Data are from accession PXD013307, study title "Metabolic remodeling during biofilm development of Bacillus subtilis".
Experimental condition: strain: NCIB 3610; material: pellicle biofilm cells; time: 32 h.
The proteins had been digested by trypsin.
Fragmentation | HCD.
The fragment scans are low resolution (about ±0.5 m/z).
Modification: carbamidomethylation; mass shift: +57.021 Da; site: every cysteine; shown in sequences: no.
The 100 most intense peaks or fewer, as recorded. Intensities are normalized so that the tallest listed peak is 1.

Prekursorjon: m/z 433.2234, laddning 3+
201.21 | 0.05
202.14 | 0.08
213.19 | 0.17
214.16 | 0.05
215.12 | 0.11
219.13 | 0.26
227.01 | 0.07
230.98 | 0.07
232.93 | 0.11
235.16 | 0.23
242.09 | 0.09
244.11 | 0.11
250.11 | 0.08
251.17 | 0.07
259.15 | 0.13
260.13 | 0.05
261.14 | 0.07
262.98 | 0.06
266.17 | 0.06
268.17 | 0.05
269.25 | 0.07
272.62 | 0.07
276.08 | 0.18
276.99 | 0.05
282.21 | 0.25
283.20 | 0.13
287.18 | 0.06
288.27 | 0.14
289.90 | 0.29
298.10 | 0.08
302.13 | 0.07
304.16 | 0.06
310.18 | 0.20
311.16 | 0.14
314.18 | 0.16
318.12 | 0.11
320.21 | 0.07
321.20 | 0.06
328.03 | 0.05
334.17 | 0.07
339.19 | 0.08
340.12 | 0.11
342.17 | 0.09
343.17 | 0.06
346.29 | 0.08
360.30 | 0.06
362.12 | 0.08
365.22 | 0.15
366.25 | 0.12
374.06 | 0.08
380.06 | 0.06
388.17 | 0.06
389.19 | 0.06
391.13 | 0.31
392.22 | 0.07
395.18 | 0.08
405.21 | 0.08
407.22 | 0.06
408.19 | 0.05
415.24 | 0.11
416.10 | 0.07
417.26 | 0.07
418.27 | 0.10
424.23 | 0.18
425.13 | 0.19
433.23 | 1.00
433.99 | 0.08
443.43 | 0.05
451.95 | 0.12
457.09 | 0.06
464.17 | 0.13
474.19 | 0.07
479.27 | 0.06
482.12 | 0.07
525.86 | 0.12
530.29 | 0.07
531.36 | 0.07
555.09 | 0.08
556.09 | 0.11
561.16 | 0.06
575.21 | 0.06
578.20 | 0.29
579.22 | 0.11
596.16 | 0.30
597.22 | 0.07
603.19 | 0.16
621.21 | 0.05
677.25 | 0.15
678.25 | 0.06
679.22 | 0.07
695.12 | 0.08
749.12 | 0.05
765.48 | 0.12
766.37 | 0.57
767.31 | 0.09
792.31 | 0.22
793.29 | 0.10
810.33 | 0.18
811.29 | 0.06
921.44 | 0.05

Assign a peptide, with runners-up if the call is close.
- VIFQDVNSGYR (99%)

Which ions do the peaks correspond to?
596.16 [y5] | 810.33 [y7] | 213.19 [b2] | 603.19 [b5] | 395.18 [y3] | 597.22 [y5 13C] | 482.12 [y4] | 302.13 [b5²⁺] | 360.30 [b3] | 811.29 [y7 13C]

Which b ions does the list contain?
b2, b3 and b5.